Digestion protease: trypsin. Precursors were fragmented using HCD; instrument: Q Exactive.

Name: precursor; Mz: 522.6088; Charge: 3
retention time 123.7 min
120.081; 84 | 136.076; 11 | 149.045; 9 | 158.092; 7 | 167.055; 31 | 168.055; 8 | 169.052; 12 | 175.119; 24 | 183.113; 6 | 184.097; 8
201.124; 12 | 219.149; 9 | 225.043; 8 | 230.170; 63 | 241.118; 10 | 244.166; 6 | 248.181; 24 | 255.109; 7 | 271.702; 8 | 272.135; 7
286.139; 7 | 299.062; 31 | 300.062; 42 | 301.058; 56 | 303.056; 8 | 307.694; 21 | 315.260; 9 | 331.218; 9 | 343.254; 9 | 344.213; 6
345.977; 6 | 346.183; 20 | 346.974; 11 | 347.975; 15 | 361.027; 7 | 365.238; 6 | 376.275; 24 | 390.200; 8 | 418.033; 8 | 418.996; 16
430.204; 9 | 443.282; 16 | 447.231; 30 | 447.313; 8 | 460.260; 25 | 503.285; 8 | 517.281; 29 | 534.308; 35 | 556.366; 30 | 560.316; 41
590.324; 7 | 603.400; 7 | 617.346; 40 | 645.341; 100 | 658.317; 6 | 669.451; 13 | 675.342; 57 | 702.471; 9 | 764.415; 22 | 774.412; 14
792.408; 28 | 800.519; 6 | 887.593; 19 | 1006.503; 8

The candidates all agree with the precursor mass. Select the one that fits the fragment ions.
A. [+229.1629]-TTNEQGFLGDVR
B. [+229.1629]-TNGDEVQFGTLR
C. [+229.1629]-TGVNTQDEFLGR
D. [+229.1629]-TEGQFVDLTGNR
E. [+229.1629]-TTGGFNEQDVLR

Option: D; peptide: [+229.1629]-TEGQFVDLTGNR. Count of matched b and y ions: 3 for A, 2 for B, 2 for C, 12 for D and 2 for E.

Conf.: 0.99
Annotation:
ion	m/z
y1 +R	175.12
y3 +GN	346.18
y4 +T	447.23
y5 +L	560.32
y6 +D	675.34
y7 +V	774.41
b1 +[+229.1629]-T	331.22
b2 +E	460.26
b3 +G	517.28
b4 +Q	645.34
b5 +F	792.41
b7 +VD	1006.50
y1-NH3	158.09
y2-NH3	272.14
y4-NH3	430.20
y6-NH3	658.32
a4	617.35
a5	764.42
immonium F	120.08
intact tag	230.17